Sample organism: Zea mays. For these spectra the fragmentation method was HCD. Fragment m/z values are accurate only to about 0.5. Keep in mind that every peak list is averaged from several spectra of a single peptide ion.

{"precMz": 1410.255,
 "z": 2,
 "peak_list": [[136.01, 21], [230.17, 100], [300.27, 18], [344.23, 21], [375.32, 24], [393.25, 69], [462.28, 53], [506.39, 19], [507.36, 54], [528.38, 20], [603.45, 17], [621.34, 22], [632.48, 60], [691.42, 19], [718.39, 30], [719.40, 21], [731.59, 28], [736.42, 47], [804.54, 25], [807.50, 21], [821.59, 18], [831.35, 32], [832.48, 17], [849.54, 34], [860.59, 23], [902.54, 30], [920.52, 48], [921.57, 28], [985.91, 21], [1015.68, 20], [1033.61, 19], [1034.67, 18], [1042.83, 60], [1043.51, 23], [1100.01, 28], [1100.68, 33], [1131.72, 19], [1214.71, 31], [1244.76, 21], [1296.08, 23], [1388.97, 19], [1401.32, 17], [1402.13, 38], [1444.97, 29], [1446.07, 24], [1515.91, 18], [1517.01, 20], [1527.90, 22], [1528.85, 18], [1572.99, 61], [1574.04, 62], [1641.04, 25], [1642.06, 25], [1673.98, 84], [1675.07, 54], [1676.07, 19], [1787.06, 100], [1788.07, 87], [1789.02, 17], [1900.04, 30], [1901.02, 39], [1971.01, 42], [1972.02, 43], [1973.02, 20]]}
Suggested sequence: TQYLDDIAILTGATVIRDEVGLSLDK - 99%
Calculated mass: 2818.4964 Da
Fragment assignments: [(375.32, "y3"), (462.28, "y4"), (632.48, "y6"), (731.59, "y7"), (860.59, "y8"), (1131.72, "y10"), (1244.76, "y11"), (1444.97, "y13"), (1515.91, "y14"), (1572.99, "y15"), (1673.98, "y16"), (1787.06, "y17"), (1900.04, "y18"), (1971.01, "y19"), (1042.83, "y20++"), (1296.08, "y24++"), (230.17, "b2"), (393.25, "b3"), (506.39, "b4"), (621.34, "b5"), (736.42, "b6"), (849.54, "b7"), (920.52, "b8"), (1033.61, "b9"), (603.45, "b5-H2O"), (718.39, "b6-H2O"), (902.54, "b8-H2O"), (1015.68, "b9-H2O"), (821.59, "a7"), (1401.32, "p-H2O++"), (1402.13, "p-NH3++"), (136.01, "Imm-Y"), (921.57, "b8 isotope"), (1446.07, "y13 isotope"), (1517.01, "y14 isotope"), (1574.04, "y15 isotope"), (1675.07, "y16 isotope"), (1788.07, "y17 isotope"), (1901.02, "y18 isotope"), (1972.02, "y19 isotope")]